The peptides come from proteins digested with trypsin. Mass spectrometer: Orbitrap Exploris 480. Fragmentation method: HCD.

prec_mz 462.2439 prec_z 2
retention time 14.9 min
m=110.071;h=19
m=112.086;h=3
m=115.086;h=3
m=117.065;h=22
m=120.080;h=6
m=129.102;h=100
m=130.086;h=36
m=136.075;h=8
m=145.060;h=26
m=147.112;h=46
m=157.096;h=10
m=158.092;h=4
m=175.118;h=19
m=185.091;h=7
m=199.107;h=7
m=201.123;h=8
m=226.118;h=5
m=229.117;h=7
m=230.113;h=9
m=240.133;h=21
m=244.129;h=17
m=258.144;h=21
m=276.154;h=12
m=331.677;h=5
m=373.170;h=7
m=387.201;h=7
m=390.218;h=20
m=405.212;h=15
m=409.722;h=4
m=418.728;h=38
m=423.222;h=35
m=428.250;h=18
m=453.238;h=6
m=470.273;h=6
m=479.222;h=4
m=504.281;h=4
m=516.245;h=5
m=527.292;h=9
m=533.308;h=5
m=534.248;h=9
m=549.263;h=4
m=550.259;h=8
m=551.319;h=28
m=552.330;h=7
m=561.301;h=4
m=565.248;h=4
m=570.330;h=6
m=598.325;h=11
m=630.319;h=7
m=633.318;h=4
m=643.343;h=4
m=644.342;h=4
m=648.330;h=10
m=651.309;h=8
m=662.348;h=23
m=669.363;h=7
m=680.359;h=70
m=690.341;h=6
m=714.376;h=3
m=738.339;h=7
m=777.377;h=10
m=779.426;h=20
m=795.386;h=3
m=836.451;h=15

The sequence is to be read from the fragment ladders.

Precursor m/z 462.2439, charge 2+, neutral mass 922.473 Da.

y series from the C-terminal end, starting value H2O + H+ (19.018):
y1 147.112: +128.094 = K
y2 276.154: +129.042 = E
y3 423.222: +147.068 = F
y4 551.319: +128.097 = K
y5 680.359: +129.040 = E
y6 779.426: +99.067 = V
y7 836.451: +57.025 = G
End of the y ladder to MH+: 87.03 = S

From a start of one proton (1.007), the b ions read from the N-terminal end:
b2 145.060: +144.053 = a gap (could be G + S, in either order)
b3 244.129: +99.069 = V
b4 373.170: +129.041 = E
b6 648.330: +275.160 = a gap (could be F + K, in either order)
b7 777.377: +129.047 = E
Delta mass, final b ion to full peptide (MH+ minus water): 128.09 = K

Match = SGVEKFEK, mass (calc.) = 922.476 Da.

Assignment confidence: near certain, 99%
Fragment assignments: 147.11 = y1 | 276.15 = y2 | 423.22 = y3 | 551.32 = y4 | 680.36 = y5 | 779.43 = y6 | 390.22 = y6^2 | 836.45 = y7 | 418.73 = y7^2 | 145.06 = b2 | 244.13 = b3 | 373.17 = b4 | 648.33 = b6 | 777.38 = b7 | 129.10 = y1-H2O | 130.09 = y1-NH3 | 258.14 = y2-H2O | 405.21 = y3-H2O | 533.31 = y4-H2O | 662.35 = y5-H2O | 331.68 = y5-H2O^2 | 409.72 = y7-H2O^2 | 226.12 = b3-H2O | 630.32 = b6-H2O | 117.07 = a2 | 453.24 = parent-H2O^2 | 157.10 = int. GV | 201.12 = int. VE-CO | 229.12 = int. VE | 504.28 = int. VEKF | 120.08 = imm F